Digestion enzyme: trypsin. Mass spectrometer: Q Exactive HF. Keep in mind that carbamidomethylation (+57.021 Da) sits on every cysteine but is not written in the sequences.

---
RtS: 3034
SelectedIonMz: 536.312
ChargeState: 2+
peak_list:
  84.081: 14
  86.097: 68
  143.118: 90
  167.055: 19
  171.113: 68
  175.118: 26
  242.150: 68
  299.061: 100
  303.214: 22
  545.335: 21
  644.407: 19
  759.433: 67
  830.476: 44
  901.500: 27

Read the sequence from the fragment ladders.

Precursor neutral mass is 1070.609 Da (m/z 536.312, charge state 2+).

y series read C-terminus first; origin at water plus a proton (19.018):
y1 175.118: +156.100 = R
y2 303.214: +128.096 = K
y4 545.335: +242.121 = maybe E + L/I, or K + N, or N + Q; order not shown
y5 644.407: +99.072 = V
y6 759.433: +115.026 = D
y7 830.476: +71.043 = A
y8 901.500: +71.024 = A
Step from the last y ion to MH+: 170.12 = maybe A + V, or G + L/I; order not shown

In the b series, reading runs from the N-terminus and begins at a proton (1.007):
b2 171.113: +170.106 = maybe A + V, or G + L/I; order not shown
b3 242.150: +71.037 = A

The steps fix [170.106 Da]AADV[242.121 Da]KR, where a mass stands for residues that they leave open.

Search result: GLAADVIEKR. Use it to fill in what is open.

GL weighs 170.106, for the gap of 170.106.
IE weighs 242.127, for the gap of 242.121.
The whole peptide comes to 1070.608 Da, against 1070.609 measured.

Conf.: high, 99%
What each peak is: 84.081: imm(K-NH3), 86.097: imm(L/I), 143.118: a2, 171.113: b2, 175.118: y1, 242.150: b3, 303.214: y2, 545.335: y4, 644.407: y5, 759.433: y6, 830.476: y7, 901.500: y8